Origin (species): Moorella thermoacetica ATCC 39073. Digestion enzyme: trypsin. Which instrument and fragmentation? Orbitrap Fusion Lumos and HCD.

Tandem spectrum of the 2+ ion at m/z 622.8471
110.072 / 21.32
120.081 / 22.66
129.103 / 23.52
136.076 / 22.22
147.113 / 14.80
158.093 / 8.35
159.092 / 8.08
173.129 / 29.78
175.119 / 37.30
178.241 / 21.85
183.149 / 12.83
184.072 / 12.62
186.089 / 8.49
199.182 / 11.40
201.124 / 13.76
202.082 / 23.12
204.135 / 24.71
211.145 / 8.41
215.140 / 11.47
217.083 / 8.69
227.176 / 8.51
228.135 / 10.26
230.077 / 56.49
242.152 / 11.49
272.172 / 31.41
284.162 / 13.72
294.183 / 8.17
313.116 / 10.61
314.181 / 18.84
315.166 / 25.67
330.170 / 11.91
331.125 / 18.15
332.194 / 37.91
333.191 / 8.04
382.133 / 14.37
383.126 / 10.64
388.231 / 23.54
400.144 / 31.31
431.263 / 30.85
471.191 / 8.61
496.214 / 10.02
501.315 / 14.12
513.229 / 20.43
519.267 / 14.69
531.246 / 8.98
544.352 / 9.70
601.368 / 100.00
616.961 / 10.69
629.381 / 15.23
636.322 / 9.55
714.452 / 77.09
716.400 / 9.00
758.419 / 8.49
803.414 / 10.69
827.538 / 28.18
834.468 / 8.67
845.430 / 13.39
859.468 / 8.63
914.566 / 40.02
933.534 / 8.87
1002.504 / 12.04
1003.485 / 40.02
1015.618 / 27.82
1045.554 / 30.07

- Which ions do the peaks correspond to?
  147.113 is y1, 204.135 is y2, 332.194 is y3, 431.263 is y4, 544.352 is y5, 601.368 is y6, 714.452 is y7, 827.538 is y8, 914.566 is y9, 1015.618 is y10, 230.077 is b2, 331.125 is b3, 531.246 is b5, 129.103 is y1-18, 314.181 is y3-18, 315.166 is y3-17, 313.116 is b3-18, 400.144 is b4-18, 513.229 is b5-18, 202.082 is a2, 158.093 is QG-28 internal, 173.129 is SL-28 internal, 186.089 is QG internal, 199.182 is LI-28 internal, 201.124 is SL internal, 217.083 is DT internal, 227.176 is LI internal, 228.135 is VQ internal

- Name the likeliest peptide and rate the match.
  NDTSLIGLVQGK
Confidence: 0.99